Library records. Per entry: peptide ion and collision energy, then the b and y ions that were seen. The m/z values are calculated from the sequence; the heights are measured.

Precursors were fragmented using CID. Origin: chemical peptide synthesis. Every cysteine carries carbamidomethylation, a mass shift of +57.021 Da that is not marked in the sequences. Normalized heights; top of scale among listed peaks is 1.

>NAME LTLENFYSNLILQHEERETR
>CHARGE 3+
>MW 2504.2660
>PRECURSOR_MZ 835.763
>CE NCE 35
1944.970 (0.01) <b16>
1624.840 (0.01) <y13>
1549.826 (0.01) <b13>
1423.765 (0.01) <y11>
1421.767 (0.01) <b12>
1310.681 (0.01) <y10>
1308.683 (0.01) <b11>
1197.597 (0.06) <y9>
1195.599 (0.01) <b10>
1166.084 (0.01) <b19++>
1115.561 (0.07) <b18++>
1084.513 (0.01) <y8>
1082.515 (0.01) <b9>
1051.039 (0.01) <b17++>
972.989 (0.01) <b16++>
968.472 (0.47) <b8>
967.990 (0.47) <y15++>
956.454 (0.01) <y7>
908.467 (0.01) <b15++>
894.455 (1.00) <y14++>
881.440 (0.01) <b7>
843.946 (0.01) <b14++>
819.396 (0.01) <y6>
812.924 (0.36) <y13++>
769.408 (0.10) <y12++>
718.377 (0.03) <b6>
712.386 (0.02) <y11++>
690.353 (0.01) <y5>
655.844 (0.04) <y10++>
599.302 (0.05) <y9++>
571.309 (0.03) <b5>
561.310 (0.01) <y4>
542.760 (0.04) <y8++>
478.731 (0.03) <y7++>
457.266 (0.04) <b4>
410.201 (0.01) <y6++>
405.209 (0.01) <y3>
345.680 (0.01) <y5++>
328.223 (0.01) <b3>
281.159 (0.01) <y4++>
276.167 (0.02) <y2>

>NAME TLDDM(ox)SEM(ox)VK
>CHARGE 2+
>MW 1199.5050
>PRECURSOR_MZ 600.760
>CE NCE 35
1099.465 (0.01) <y9>
1054.407 (0.08) <b9>
986.381 (1.00) <y8>
955.338 (0.03) <b8>
871.354 (0.18) <y7>
808.303 (0.02) <b7>
756.327 (0.11) <y6>
679.260 (0.01) <b6>
609.291 (0.10) <y5>
592.228 (0.20) <b5>
550.236 (0.08) <y9++>
522.259 (0.05) <y4>
493.694 (0.15) <y8++>
445.193 (0.05) <b4>
436.180 (0.01) <y7++>
393.217 (0.06) <y3>
378.667 (0.01) <y6++>
330.166 (0.05) <b3>
305.149 (0.01) <y5++>
246.181 (0.02) <y2>
215.139 (0.14) <b2>

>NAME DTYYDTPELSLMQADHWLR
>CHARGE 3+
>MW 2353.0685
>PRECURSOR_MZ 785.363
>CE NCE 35
1696.848 (0.01) <y14>
1595.800 (0.01) <y13>
1429.619 (0.01) <b12>
1369.704 (0.01) <y11>
1298.579 (0.01) <b11>
1256.620 (0.01) <y10>
1185.495 (0.01) <b10>
1169.588 (0.01) <y9>
1120.028 (0.01) <y18++>
1098.463 (0.01) <b9>
1090.486 (0.01) <b18++>
1056.504 (0.01) <y8>
987.973 (1.00) <y16++>
985.379 (0.01) <b8>
940.904 (0.01) <b16++>
925.464 (0.01) <y7>
906.441 (0.87) <y15++>
856.336 (0.01) <b7>
848.927 (0.32) <y14++>
798.404 (0.37) <y13++>
797.405 (0.01) <y6>
759.283 (0.13) <b6>
749.877 (0.05) <y12++>
726.368 (0.01) <y5>
658.235 (0.03) <b5>
628.814 (0.02) <y10++>
611.341 (0.01) <y4>
585.298 (0.02) <y9++>
543.209 (0.06) <b4>
528.756 (0.01) <y8++>
474.282 (0.02) <y3>
463.236 (0.01) <y7++>
399.206 (0.01) <y6++>
380.145 (0.06) <b3>
306.174 (0.01) <y4++>
288.203 (0.01) <y2>

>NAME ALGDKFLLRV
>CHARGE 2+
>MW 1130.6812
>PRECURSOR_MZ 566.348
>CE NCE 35
1060.651 (0.01) <y9>
1014.609 (0.01) <b9>
947.567 (0.44) <y8>
890.546 (0.07) <y7>
858.508 (0.08) <b8>
775.519 (0.35) <y6>
745.424 (0.08) <b7>
647.424 (1.00) <y5>
632.340 (0.10) <b6>
530.829 (0.33) <y9++>
507.808 (0.93) <b9++>
500.355 (0.48) <y4>
485.272 (0.07) <b5>
474.287 (0.77) <y8++>
445.777 (0.06) <y7++>
388.263 (0.18) <y6++>
387.271 (0.18) <y3>
373.216 (0.01) <b7++>
357.177 (0.16) <b4>
324.216 (0.01) <y5++>
316.674 (0.01) <b6++>
274.187 (0.10) <y2>
243.140 (0.01) <b5++>
242.150 (0.04) <b3>
185.128 (0.10) <b2>

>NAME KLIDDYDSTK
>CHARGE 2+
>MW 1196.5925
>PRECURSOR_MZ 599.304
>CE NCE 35
1069.505 (0.82) <y9>
1051.494 (0.14) <b9>
956.421 (1.00) <y8>
950.447 (0.03) <b8>
863.415 (0.40) <b7>
843.337 (0.51) <y7>
748.388 (0.03) <b6>
728.310 (0.42) <y6>
613.283 (0.32) <y5>
585.324 (0.19) <b5>
535.256 (0.01) <y9++>
526.251 (0.01) <b9++>
478.714 (0.01) <y8++>
475.727 (0.01) <b8++>
470.297 (0.26) <b4>
450.219 (0.04) <y4>
432.211 (0.01) <b7++>
422.172 (0.01) <y7++>
374.697 (0.01) <b6++>
355.270 (0.09) <b3>
335.193 (0.33) <y3>
293.166 (0.01) <b5++>
248.160 (0.03) <y2>
242.186 (0.07) <b2>

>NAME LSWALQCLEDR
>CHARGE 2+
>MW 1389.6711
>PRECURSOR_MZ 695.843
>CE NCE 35
1277.594 (0.01) <y10>
1216.567 (0.06) <b10>
1190.562 (0.07) <y9>
1101.540 (0.11) <b9>
1004.483 (0.41) <y8>
972.497 (0.09) <b8>
933.446 (0.62) <y7>
859.413 (0.09) <b7>
820.362 (0.93) <y6>
699.382 (0.01) <b6>
692.303 (0.01) <y5>
639.301 (0.09) <y10++>
595.785 (1.00) <y9++>
571.324 (0.23) <b5>
532.273 (0.18) <y4>
502.745 (0.02) <y8++>
467.227 (0.03) <y7++>
458.240 (0.23) <b4>
419.188 (0.26) <y3>
387.203 (0.06) <b3>
346.655 (0.01) <y5++>
290.146 (0.16) <y2>
201.123 (0.01) <b2>

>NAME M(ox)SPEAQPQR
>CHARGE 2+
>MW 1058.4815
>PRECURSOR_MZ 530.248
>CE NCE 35
912.453 (0.10) <y8>
885.377 (0.13) <b8>
825.421 (1.00) <y7>
757.319 (0.04) <b7>
728.369 (0.06) <y6>
660.266 (0.34) <b6>
599.326 (0.22) <y5>
532.207 (0.02) <b5>
461.170 (0.16) <b4>
456.730 (0.10) <y8++>
413.214 (0.89) <y7++>
400.230 (0.89) <y3>
332.127 (0.05) <b3>
303.178 (0.06) <y2>
300.167 (0.02) <y5++>
235.075 (0.33) <b2>
175.119 (0.10) <y1>

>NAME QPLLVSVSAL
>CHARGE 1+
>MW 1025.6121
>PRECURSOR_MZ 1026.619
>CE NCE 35
898.561 (0.03) <y9>
895.525 (1.00) <b9>
824.488 (0.37) <b8>
801.508 (0.02) <y8>
737.456 (0.43) <b7>
688.424 (0.07) <y7>
638.387 (0.17) <b6>
575.340 (0.07) <y6>
551.355 (0.34) <b5>
476.271 (0.03) <y5>
452.287 (0.04) <b4>
389.239 (0.01) <y4>
339.203 (0.02) <b3>

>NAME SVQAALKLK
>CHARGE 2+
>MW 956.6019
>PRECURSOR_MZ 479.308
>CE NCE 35
811.504 (0.21) <b8>
771.509 (0.80) <y7>
698.420 (0.03) <b7>
643.450 (0.93) <y6>
572.413 (0.43) <y5>
570.325 (0.09) <b6>
501.376 (0.24) <y4>
457.241 (0.12) <b5>
435.792 (0.11) <y8++>
406.255 (0.01) <b8++>
388.292 (0.18) <y3>
386.258 (1.00) <y7++>
386.203 (1.00) <b4>
349.713 (0.01) <b7++>
322.229 (0.01) <y6++>
315.166 (0.22) <b3>
286.710 (0.01) <y5++>
260.197 (0.15) <y2>
187.108 (0.28) <b2>
147.113 (0.06) <y1>

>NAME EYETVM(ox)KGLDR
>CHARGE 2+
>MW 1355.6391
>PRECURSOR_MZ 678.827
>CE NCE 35
1227.604 (0.01) <y10>
1182.535 (0.50) <b10>
1067.508 (0.05) <b9>
1064.541 (0.24) <y9>
954.424 (0.04) <b8>
935.498 (0.58) <y8>
897.402 (0.04) <b7>
834.450 (0.35) <y7>
769.307 (0.07) <b6>
735.382 (0.83) <y6>
622.272 (0.11) <b5>
614.306 (0.98) <y10++>
591.771 (0.01) <b10++>
588.346 (0.49) <y5>
532.774 (0.43) <y9++>
468.253 (0.49) <y8++>
460.251 (1.00) <y4>
449.205 (0.01) <b7++>
422.156 (0.10) <b3>
417.729 (0.06) <y7++>
403.230 (0.09) <y3>
368.195 (0.05) <y6++>
293.113 (0.11) <b2>
290.146 (0.13) <y2>